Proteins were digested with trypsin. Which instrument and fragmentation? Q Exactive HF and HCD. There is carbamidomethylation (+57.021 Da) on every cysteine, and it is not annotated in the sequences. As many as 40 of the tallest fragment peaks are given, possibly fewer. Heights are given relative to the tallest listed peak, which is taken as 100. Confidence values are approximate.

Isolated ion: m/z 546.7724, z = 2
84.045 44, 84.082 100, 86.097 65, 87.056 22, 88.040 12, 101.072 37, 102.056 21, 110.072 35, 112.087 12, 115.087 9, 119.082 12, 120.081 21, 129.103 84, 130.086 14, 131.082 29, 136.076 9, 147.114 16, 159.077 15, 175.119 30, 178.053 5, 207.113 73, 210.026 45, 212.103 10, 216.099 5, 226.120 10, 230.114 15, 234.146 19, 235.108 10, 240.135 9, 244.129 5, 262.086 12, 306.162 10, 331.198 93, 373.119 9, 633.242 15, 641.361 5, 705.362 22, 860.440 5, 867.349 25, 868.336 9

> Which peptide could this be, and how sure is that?
SATQNM[+15.9949]IPSK [99%]

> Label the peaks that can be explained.
84.045 imm. Q-NH3, 84.082 imm. K-NH3, 86.097 imm. L/I, 87.056 imm. N, 101.072 imm. Q, 129.103 y1-H2O, 130.086 y1-NH3, 131.082 a2, 147.114 y1, 159.077 b2, 234.146 y2, 331.198 y3, 641.361 y6-CH4SO, 705.362 y6

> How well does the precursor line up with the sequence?
m/z calculated: 546.7713. Resulting error: +2.0 ppm.

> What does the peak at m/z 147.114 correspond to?
Assignment for m/z 147.114: y1, i.e. the last residue (K), charge 1+.

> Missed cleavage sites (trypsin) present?
The peptide contains none.

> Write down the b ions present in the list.
b2.